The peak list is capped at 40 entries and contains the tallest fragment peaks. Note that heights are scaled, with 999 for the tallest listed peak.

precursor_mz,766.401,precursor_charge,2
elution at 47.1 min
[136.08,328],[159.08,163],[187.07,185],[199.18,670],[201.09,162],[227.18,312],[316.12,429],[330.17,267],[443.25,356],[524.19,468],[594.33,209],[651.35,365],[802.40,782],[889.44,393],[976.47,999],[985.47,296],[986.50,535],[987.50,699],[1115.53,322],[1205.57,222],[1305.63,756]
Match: LITDLSSPSESINR, fairly confident
Modified residues: none | Theoretical neutral mass: 1530.7890 Da | Share of listed intensity explained: 51% | Cleavages seen: 5 of 13 | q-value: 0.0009 | Species: Aspergillus oryzae | Observed mass: 1530.787 Da
Peak annotations:
[136.08,328] = none,[159.08,163] = none,[187.07,185] = none,[199.18,670] = a2,[201.09,162] = none,[227.18,312] = b2,[316.12,429] = none,[330.17,267] = internal ITD,[443.25,356] = b4,[524.19,468] = none,[594.33,209] = none,[651.35,365] = none,[802.40,782] = y7,[889.44,393] = y8,[976.47,999] = y9,[985.47,296] = none,[986.50,535] = none,[987.50,699] = none,[1115.53,322] = none,[1205.57,222] = none,[1305.63,756] = y12

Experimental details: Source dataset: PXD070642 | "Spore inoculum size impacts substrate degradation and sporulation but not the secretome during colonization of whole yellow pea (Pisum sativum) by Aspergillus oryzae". Species listed for the study: Lathyrus oleraceus and Aspergillus oryzae RIB40. Experimental condition: material: aqueous extract of colonized pea; time: 7 days; medium: whole yellow pea (solid-state fermentation). Cleaved with trypsin. Run on Orbitrap Exploris 480.